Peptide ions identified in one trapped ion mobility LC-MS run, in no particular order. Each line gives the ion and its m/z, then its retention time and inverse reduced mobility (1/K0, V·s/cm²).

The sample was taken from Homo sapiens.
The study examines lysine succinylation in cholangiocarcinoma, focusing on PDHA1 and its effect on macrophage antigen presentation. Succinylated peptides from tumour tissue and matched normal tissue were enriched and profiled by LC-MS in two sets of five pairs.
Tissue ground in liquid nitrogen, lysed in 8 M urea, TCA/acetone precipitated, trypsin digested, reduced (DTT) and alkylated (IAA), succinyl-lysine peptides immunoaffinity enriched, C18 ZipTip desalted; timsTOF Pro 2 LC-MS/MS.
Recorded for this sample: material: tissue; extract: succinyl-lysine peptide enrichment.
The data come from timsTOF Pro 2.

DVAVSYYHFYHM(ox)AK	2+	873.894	24.3	1.166
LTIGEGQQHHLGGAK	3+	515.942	9.1	0.803